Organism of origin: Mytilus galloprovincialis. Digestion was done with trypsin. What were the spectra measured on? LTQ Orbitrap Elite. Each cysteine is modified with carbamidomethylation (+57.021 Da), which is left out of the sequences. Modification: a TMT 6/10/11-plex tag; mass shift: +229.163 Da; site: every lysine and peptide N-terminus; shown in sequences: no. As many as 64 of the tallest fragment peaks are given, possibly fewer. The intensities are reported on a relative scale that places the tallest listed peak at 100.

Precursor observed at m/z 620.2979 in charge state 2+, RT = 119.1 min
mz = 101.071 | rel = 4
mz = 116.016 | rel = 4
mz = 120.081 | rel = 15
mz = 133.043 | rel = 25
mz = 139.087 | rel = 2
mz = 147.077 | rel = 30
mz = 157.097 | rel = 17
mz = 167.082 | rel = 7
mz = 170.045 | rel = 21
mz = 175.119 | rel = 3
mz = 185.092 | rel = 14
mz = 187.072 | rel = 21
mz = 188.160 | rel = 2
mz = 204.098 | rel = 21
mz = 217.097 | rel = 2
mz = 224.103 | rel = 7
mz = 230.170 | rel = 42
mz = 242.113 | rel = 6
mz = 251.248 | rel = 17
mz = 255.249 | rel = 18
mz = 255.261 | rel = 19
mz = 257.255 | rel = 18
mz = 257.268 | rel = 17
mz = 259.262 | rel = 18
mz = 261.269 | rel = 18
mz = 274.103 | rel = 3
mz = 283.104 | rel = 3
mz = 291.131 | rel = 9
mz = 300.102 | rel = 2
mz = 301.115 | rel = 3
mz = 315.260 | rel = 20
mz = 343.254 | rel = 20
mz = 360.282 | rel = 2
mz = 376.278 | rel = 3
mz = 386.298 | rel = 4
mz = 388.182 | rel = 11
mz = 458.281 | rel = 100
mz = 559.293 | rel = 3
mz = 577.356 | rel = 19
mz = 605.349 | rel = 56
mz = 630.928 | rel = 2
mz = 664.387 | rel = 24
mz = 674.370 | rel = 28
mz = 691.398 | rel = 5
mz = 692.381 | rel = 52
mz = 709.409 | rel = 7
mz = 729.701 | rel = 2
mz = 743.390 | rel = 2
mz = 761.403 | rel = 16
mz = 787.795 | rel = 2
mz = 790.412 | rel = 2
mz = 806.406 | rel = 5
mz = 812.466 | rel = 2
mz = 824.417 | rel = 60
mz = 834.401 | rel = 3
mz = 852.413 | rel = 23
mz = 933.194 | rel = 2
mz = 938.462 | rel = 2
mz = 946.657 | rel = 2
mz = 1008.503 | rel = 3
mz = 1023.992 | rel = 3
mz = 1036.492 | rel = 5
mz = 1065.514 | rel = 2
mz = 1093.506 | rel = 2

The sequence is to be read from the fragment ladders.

A precursor at m/z 620.2979 with charge 2+ means a neutral mass of 1238.581 Da.

Starting from water plus a proton (19.018), the y series reads from the C-terminus:
y1 147.077: +128.059 = Q
y2 204.098: +57.021 = G
y3 291.131: +87.033 = S
y4 388.182: +97.051 = P
Intact peptide (MH+) less the final y ion: 851.41 = a stretch that the mass alone does not identify

b-ion ladder, read starting at the N-terminus, from a single proton (1.007):
b1 343.254: +342.247 = L/I with the terminal +229.16
b2 458.281: +115.027 = D
b3 605.349: +147.068 = F
b4 692.381: +87.032 = S
b5 852.413: +160.032 = C(+57.02)
b7 1036.492: +184.079 = maybe P + S; order not shown
Gap from the last b ion to MH+ - H2O: 185.09 = maybe A + N, or G + Q; order not shown

Peptide matched to the spectrum: IDFSCPSGQ, computed mass 1238.580 Da. These steps cannot tell L from I.

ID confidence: secure, 99%
Annotated peaks: 101.071 (imm. Q); 120.081 (imm. F); 133.043 (imm. C(cam)); 147.077 (y1); 157.097 (internal PS-CO); 167.082 (internal PS-H2O); 185.092 (internal PS); 187.072 (y2-NH3); 204.098 (y2); 224.103 (internal PSG-H2O); 230.170 (tag ion); 242.113 (internal PSG); 274.103 (y3-NH3); 291.131 (y3); 315.260 (a1); 343.254 (b1); 388.182 (y4); 458.281 (b2); 577.356 (a3); 605.349 (b3); 664.387 (a4); 674.370 (b4-H2O); 692.381 (b4); 824.417 (a5); 834.401 (b5-H2O); 852.413 (b5); 1008.503 (a7); 1036.492 (b7)